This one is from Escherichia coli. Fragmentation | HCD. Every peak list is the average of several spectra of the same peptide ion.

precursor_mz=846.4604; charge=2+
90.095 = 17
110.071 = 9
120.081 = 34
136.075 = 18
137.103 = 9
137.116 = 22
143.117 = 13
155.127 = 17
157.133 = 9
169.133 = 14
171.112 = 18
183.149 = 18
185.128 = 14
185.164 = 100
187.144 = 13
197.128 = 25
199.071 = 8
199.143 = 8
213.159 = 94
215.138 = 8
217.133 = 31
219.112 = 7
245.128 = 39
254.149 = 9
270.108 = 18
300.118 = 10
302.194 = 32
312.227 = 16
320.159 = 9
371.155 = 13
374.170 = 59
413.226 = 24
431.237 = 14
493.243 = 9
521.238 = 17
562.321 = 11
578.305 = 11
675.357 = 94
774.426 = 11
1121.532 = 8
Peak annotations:
| m/z | ion |
|---|---|
| 155.13 | y1 +K[Label:13C(6)15N(2)] |
| 302.19 | y2 +F |
| 431.24 | y3 +E |
| 578.31 | y4 +F |
| 675.36 | y5 +P |
| 774.43 | y6 +V |
| 213.16 | b2 +LV |
| 312.23 | b3 +V |
| 137.12 | y1-H2O |
| 413.23 | y3-H2O |
| 185.16 | a2 |
| 143.12 | internal VA-CO |
| 169.13 | internal VP-CO |
| 171.11 | internal VA |
| 197.13 | internal VP |
| 199.14 | internal VV |
| 217.13 | internal PF-CO |
| 219.11 | internal AF |
| 245.13 | internal PF |
| 320.16 | internal TAF |
| 374.17 | internal PFE |
| 521.24 | internal PFEF |
| 120.08 | imm(F) |
Suggested sequence: LVVATDTAFVPFEFK[Label:13C(6)15N(2)], very high, 99%
Elemental formula: C76[13C]6H122N14[15N]2O22
Monoisotopic mass: 1690.9062 Da
Backbone bonds with an ion: 8 of 14
Species: Escherichia coli